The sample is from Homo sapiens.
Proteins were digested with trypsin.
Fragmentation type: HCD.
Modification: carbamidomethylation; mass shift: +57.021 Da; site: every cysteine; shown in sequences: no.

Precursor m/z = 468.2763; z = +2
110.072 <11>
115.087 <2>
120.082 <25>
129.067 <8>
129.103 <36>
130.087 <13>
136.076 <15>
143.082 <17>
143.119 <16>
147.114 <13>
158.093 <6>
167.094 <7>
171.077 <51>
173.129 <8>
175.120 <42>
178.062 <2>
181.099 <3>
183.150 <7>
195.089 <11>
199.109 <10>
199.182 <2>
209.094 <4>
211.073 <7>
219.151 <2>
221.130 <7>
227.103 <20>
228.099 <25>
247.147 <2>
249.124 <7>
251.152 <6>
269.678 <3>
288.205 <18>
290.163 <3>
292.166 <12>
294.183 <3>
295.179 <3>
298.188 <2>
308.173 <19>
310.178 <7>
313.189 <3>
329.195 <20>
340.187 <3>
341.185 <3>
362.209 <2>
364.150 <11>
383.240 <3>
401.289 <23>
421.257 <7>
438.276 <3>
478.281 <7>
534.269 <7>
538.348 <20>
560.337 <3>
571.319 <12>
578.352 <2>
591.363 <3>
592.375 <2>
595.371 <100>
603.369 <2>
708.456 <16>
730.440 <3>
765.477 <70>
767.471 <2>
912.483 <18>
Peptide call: (ac)-QGIGHLLR (confidence 0.99)
Mods: acetylation on the N-terminus
Chemical formula: C41H70N14O11
Intensity explained: 59%
Protein's organism: Homo sapiens
What each peak is: 110.07 -> Imm-H, 143.08 -> a1, 158.09 -> y1-17, 167.09 -> int. GH-28, 171.08 -> b1, 175.12 -> y1, 195.09 -> int. GH, 211.07 -> b2-17, 228.10 -> b2, 251.15 -> int. HL, 269.68 -> y4^2, 288.21 -> y2, 298.19 -> y5^2, 308.17 -> int. IGH, 313.19 -> a3, 341.19 -> b3, 383.24 -> y7^2, 401.29 -> y3, 421.26 -> int. IGHL, 538.35 -> y4, 595.37 -> y5, 708.46 -> y6, 765.48 -> y7